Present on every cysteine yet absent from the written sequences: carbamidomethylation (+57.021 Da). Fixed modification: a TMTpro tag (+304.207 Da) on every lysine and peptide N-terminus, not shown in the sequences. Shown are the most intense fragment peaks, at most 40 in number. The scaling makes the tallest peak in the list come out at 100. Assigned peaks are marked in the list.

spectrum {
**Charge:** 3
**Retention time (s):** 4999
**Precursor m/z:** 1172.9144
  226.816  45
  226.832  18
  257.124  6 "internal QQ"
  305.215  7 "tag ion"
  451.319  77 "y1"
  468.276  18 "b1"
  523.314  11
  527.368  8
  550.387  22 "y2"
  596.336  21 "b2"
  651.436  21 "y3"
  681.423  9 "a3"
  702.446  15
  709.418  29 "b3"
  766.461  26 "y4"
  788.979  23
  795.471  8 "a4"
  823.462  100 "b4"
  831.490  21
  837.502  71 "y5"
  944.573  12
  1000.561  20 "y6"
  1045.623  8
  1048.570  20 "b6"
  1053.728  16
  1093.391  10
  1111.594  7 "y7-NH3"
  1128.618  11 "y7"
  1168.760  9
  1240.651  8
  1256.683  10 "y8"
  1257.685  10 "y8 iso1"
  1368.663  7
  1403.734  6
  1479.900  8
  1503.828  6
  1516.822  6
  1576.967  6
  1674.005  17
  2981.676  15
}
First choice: YQLNPQGM[Oxidation]DTSNMDVFVQQYADTVK
P(correct): 0.55
Lower-ranked matches: YQLNPQGMDTSNM[Oxidation]DVFVQQYADTVK [0.40]

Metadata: The protease used was trypsin. Measured on Orbitrap Fusion Lumos.